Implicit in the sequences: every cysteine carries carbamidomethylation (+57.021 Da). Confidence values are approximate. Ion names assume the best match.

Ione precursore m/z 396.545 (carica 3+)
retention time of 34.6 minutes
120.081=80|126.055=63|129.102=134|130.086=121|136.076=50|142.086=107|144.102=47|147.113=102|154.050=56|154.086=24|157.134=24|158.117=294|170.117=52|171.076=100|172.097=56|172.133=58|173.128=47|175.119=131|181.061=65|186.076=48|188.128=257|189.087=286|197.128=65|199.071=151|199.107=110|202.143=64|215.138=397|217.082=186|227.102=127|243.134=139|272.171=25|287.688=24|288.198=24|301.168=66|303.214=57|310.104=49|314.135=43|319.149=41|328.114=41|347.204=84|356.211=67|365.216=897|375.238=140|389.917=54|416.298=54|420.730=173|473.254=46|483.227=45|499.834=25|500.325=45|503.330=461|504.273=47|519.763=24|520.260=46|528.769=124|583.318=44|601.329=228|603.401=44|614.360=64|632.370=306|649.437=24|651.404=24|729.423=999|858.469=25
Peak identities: 147.113 = y1+ +K, 303.214 = y2+ +R, 416.298 = y3+ +I, 503.330 = y4+ +S, 632.370 = y5+ +E, 729.423 = y6+ +P, 365.216 = y6++, 858.469 = y7+ +E, 473.254 = y8++ +S, 243.134 = b2+ +LQ[+0.9840], 129.102 = y1-H2O+, 130.086 = y1-NH3+, 614.360 = y5-H2O+, 356.211 = y6-H2O++, 420.730 = y7-H2O++, 528.769 = y9-H2O++, 215.138 = a2+, 189.087 = int. Q[+0.9840]S-CO, 199.071 = int. Q[+0.9840]S-H2O, 199.107 = int. EP-CO, 217.082 = int. Q[+0.9840]S, 227.102 = int. EP, 314.135 = int. SEP, 583.318 = int. PESIR
Shortlist:
1) LQ[+0.9840]SEPESIRK: 0.99
Monoisotopic mass: 1186.6194 Da; Explained intensity: 65%; Protein: Clathrin light chain A (CLTA, P09496); Measured neutral mass: 1186.613 Da; Order not shown by the fragments: L1-Q2

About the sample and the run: Species sampled: Homo sapiens. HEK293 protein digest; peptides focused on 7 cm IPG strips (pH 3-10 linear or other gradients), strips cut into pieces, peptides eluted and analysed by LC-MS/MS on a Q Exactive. Protein digestion was performed with trypsin. The fragmentation method was HCD.